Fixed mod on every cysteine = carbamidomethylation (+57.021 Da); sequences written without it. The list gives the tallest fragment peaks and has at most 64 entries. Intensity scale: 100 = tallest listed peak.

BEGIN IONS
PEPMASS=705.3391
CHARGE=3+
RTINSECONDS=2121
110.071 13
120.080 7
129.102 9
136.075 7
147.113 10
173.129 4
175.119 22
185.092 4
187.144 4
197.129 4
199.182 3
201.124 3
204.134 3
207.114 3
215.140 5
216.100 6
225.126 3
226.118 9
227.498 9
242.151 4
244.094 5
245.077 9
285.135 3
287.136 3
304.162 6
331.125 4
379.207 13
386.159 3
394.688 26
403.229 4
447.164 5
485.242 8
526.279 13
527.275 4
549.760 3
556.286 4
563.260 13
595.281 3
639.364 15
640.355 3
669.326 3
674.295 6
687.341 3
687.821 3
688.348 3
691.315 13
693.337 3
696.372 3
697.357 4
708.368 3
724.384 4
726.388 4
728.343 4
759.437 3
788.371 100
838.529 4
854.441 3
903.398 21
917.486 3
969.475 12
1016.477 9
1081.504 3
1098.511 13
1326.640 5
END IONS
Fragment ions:
- y(1) +R, 175.119
- y(2) +E, 304.162
- y(3) +V, 403.229
- y(4) +C, 563.260
- y(5) +Q, 691.315
- y(6) +P, 788.371
- y(6)^2, 394.688
- y(7) +D, 903.398
- y(8) +L, 1016.477
- b(2) +IQ, 242.151
- b(3) +H, 379.207
- b(4) +F, 526.279
- b(5) +L, 639.364
- b(6) +S, 726.388
- b(7) +Q, 854.441
- b(8) +D, 969.475
- b(8)^2, 485.242
- b(9) +E, 1098.511
- b(9)^2, 549.760
- b(11) +LD, 1326.640
- y(2)-NH3, 287.136
- y(5)-NH3, 674.295
- b(2)-NH3, 225.126
- b(9)-NH3, 1081.504
- int LS-CO, 173.129
- int LS, 201.124
- int SQ, 216.100
- int PQ, 226.118
- int QD, 244.094
- int DE, 245.077
- int HF, 285.135
- int SQD, 331.125
- imm. H, 110.071
- imm. F, 120.080
Call: IQHFLSQDELDPQCVER, probability 99%
Mods: only the fixed ones
Chemical formula: C90H140N26O31S
Precursor mass error: +2.7 ppm

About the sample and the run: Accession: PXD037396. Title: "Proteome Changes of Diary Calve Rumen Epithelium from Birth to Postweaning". The sample analysed here came from Bos taurus. The sample: strain: Holstein; material: rumen epithelium. Proteins were digested with trypsin. Peptides were fragmented with HCD and the spectra were recorded on Q Exactive HF.